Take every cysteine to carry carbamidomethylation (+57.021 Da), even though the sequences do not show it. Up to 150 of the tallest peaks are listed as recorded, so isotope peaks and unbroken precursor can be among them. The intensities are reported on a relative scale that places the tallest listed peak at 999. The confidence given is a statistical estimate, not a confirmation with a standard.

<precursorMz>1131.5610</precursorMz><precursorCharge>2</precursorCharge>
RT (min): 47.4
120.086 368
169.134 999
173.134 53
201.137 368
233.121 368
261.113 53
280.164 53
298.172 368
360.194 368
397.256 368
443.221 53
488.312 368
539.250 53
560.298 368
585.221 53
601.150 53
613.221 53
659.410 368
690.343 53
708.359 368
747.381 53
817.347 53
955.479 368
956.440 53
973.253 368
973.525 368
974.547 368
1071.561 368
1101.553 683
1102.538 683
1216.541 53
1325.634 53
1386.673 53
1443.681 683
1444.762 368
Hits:
1. YPVTVVCGGIDGAPEGSDILSR | good, 90%
Precursor mass error: +3.4 ppm
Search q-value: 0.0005
Peak assignments:
  488.312 y_4
  690.343 y_6
  747.381 y_7
  973.525 y_9
  1101.553 y_11
  1216.541 y_12
  1443.681 y_15
  261.113 b_2
  360.194 b_3
  560.298 b_5
  1386.673 b_14
  955.479 y_9-H2O
  956.440 y_9-NH3
  443.221 b_4-H2O
  233.121 a_2
  280.164 internal PVT-H2O
  298.172 internal PVT

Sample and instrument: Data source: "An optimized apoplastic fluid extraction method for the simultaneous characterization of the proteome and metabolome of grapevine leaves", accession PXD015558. Sample: Vitis vinifera. Sample details: material: leaf apoplastic fluid; extract: apoplastic proteins, methanol/ammonium acetate precipitated, in-gel trypsin digest. Proteolysis was carried out with trypsin. Tandem mass spectra were obtained on TripleTOF 6600.